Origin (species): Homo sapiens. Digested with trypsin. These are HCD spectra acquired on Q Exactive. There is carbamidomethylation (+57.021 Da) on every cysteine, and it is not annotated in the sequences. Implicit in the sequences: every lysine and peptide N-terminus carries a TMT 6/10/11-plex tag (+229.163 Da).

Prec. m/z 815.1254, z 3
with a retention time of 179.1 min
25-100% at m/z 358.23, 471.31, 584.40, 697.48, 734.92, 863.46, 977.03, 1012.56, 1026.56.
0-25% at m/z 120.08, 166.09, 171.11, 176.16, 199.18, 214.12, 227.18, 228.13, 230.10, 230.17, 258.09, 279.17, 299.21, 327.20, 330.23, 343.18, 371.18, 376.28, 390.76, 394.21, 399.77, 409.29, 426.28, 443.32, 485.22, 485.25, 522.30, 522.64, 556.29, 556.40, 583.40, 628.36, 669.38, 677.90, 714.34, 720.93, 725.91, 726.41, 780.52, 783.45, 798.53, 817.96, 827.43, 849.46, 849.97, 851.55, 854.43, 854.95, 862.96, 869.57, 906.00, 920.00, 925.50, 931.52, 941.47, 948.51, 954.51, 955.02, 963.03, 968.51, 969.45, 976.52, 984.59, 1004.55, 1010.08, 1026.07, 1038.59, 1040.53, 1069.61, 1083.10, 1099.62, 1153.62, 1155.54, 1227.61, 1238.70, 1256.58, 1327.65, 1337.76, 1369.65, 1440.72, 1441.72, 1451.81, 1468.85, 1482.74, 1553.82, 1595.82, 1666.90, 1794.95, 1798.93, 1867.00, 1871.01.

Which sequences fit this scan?
QLLLTADDRVNPCIGGVILF
Match confidence: confident, 99%

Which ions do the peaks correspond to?
120.08 = imm. F, 166.09 = y(1), 171.11 = int(IG), 199.18 = int(LL-28), 214.12 = int(VN), 227.18 = int(LL), 228.13 = int(IGG), 230.10 = int(PC-28), 230.17 = tag ion, 258.09 = int(PC), 279.17 = y(2), 327.20 = int(IGGV), 330.23 = a(1), 358.23 = b(1), 371.18 = int(PCI), 443.32 = a(2), 471.31 = b(2), 485.22 = int(NPCI), 485.25 = int(DRVN), 556.40 = a(3), 584.40 = b(3), 628.36 = b(9)(2+), 669.38 = b(10)-17(2+), 677.90 = b(10)(2+), 697.48 = b(4), 725.91 = b(11)-18(2+), 726.41 = b(11)-17(2+), 734.92 = b(11)(2+), 780.52 = b(5)-18, 783.45 = b(12)(2+), 798.53 = b(5), 851.55 = b(6)-18, 854.95 = b(13)-17(2+), 863.46 = b(13)(2+), 869.57 = b(6), 920.00 = b(14)(2+), 948.51 = b(15)(2+), 968.51 = b(16)-17(2+), 977.03 = b(16)(2+), 984.59 = b(7), 1026.56 = b(17)(2+), 1083.10 = b(18)(2+), 1099.62 = b(8), 1238.70 = b(9)-17, 1337.76 = b(10)-17, 1451.81 = b(11)-17

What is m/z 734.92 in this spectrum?
The ion b(11)(2+) gives the peak at m/z 734.92; it corresponds to the first 11 residues (QLLLTADDRVN), charge 2+.

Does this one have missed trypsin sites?
1 skipped, after R9.

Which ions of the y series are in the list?
y1 and y2.

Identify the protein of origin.
Fructose-bisphosphate aldolase A (ALDOA, P04075), residues 61 to 80.